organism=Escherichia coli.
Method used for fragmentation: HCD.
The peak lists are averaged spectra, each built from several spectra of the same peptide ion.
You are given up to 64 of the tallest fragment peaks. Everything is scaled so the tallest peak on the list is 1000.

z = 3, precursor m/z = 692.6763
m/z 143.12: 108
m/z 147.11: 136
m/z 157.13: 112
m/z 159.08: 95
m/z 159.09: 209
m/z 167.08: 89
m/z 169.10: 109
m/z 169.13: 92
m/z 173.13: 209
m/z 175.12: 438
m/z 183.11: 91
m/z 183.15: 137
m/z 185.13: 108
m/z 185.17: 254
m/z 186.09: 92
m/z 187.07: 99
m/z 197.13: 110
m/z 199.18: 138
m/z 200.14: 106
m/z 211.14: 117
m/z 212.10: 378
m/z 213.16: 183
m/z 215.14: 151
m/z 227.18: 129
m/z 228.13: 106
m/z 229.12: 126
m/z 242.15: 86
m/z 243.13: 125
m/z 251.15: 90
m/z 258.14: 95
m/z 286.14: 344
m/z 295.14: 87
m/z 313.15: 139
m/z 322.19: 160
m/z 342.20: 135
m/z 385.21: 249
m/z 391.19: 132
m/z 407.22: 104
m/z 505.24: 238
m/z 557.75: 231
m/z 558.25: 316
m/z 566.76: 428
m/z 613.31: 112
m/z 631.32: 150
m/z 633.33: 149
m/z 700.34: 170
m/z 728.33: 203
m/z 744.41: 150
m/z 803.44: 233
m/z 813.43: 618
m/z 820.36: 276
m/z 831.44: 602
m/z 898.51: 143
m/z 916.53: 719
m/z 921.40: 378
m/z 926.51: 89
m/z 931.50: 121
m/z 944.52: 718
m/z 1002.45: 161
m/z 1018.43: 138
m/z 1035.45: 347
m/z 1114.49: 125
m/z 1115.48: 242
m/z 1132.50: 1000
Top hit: ERFPTLSLPNTEWNSER, near certain, 99%
Modifications: none
Chemical formula: C91H138N26O30
Theoretical neutral mass: 2075.0072 Da
Share of listed intensity explained: 66%
Bonds covered: 10 of 16
Source protein: UDP-4-amino-4-deoxy-L-arabinose--oxoglutarate aminotransferase (arnB, P77690)
Residues: 341-357
Organism: Escherichia coli
Ion assignments:
159.09: immonium W
175.12: y_1
183.15: int LP-28
197.13: int TL-18
211.14: int LP
212.10: int PN
215.14: int TL
295.14: int PNT-18
313.15: int PNT
391.19: y_3
407.22: b_7-18^2
505.24: y_4
557.75: y_9-18^2
558.25: y_9-17^2
566.76: y_9^2
613.31: b_5-18
631.32: b_5
744.41: b_6
803.44: a_7
813.43: b_7-18
820.36: y_6
831.44: b_7
916.53: a_8
921.40: y_7
926.51: b_8-18
944.52: b_8
1018.43: y_8-17
1035.45: y_8
1114.49: y_9-18
1115.48: y_9-17
1132.50: y_9